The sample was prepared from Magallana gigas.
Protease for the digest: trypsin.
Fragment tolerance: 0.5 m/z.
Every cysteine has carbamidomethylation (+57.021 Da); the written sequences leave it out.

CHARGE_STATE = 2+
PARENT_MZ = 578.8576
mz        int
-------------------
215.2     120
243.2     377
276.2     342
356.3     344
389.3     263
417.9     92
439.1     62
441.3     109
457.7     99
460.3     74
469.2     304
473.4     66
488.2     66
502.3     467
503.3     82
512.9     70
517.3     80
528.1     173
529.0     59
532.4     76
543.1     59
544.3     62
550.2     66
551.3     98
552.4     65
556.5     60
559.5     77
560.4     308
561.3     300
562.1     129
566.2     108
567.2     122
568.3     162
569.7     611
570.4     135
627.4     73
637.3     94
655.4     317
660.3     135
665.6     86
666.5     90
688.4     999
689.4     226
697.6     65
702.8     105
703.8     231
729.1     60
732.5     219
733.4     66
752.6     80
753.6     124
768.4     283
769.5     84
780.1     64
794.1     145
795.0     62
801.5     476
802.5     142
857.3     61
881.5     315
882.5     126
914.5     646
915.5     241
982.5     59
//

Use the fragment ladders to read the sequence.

A neutral mass of 1155.701 Da follows from the precursor at m/z 578.8576 with charge 2+.

y series read C-terminus first; origin at water plus a proton (19.018):
y2 276.2: +257.2 = possibly A + W, or C(+57.02) + P, or E + K/Q, or R + T
y3 389.3: +113.1 = L/I
y4 502.3: +113.0 = L/I
y5 688.4: +186.1 = W
y6 801.5: +113.1 = L/I
y7 914.5: +113.0 = L/I
Between the last y ion and the whole peptide (MH+): 242.2 = possibly E + L/I, or K/Q + N

The b ladder begins at 1.007 (a proton) and is read from the N-terminus:
b2 243.2: +242.2 = possibly E + L/I, or K/Q + N
b3 356.3: +113.1 = L/I
b4 469.2: +112.9 = L/I
b5 655.4: +186.2 = W
b6 768.4: +113.0 = L/I
b7 881.5: +113.1 = L/I
b8 982.5: +101.0 = T
Remainder from the last b ion to MH+ minus water: 156.2 = R

Reading, N- to C-terminus: (242.2 Da)LLWLLTR (unresolved stretches are given as masses). Each L may be isoleucine.

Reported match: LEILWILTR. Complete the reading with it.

Gap 242.2 -> LE (242.127)
Its calculated mass is 1155.702 Da, and the precursor gives 1155.701.

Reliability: firm, 99%
Fragment assignments: [(215.2, "a2"), (243.2, "b2"), (276.2, "y2"), (356.3, "b3"), (389.3, "y3"), (441.3, "a4"), (469.2, "b4"), (502.3, "y4"), (503.3, "y4 isotope"), (569.7, "precursor-H2O++"), (627.4, "a5"), (637.3, "b5-H2O"), (655.4, "b5"), (688.4, "y5"), (689.4, "y5 isotope"), (768.4, "b6"), (769.5, "b6 isotope"), (801.5, "y6"), (802.5, "y6 isotope"), (881.5, "b7"), (882.5, "b7 isotope"), (914.5, "y7"), (915.5, "y7 isotope"), (982.5, "b8")]